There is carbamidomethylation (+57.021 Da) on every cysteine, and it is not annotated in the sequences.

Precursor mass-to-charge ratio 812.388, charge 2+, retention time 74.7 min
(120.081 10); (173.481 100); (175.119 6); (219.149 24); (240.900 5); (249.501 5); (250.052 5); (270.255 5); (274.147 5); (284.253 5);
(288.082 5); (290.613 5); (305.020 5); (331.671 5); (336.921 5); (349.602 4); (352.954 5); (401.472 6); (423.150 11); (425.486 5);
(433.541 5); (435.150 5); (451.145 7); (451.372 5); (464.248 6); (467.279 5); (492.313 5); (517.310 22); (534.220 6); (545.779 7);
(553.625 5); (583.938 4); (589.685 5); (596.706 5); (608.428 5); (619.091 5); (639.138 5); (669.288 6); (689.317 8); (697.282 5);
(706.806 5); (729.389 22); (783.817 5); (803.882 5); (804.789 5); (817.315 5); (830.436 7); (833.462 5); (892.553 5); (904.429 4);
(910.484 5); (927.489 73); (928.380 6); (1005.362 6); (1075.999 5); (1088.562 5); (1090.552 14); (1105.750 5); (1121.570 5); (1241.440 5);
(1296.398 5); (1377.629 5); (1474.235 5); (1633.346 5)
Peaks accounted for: 175.12 y1 +R | 517.31 y5 | 729.39 y7 +PD | 830.44 y8 +T | 927.49 y9 +P | 464.25 y9(2+) | 1090.55 y10 +Y | 545.78 y10(2+) | 1377.63 y13 +GN(deam)D | 689.32 y13(2+) | 534.22 b5 | 697.28 b6 +Y | 219.15 a2 | 669.29 a6 | 288.08 GN(deam)D internal | 435.15 FGN(deam)D internal | 451.15 GN(deam)DY internal | 120.08 F immonium
Call: VFGN(deam)DYPTPDGTAIR
Posterior probability: 95%
Runners-up: none
Modifications: deamidation on N4; Intensity explained: 42%; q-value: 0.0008; Precursor neutral mass: 1622.761 Da

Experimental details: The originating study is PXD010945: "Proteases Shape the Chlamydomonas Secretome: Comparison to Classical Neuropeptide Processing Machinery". The sample was sourced from Chlamydomonas reinhardtii. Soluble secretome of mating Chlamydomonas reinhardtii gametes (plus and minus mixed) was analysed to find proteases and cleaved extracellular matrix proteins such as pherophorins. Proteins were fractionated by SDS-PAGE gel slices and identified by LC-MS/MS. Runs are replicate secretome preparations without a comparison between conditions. The protein sample was treated with trypsin for digestion. Recorded with HCD fragmentation (instrument: Orbitrap Fusion).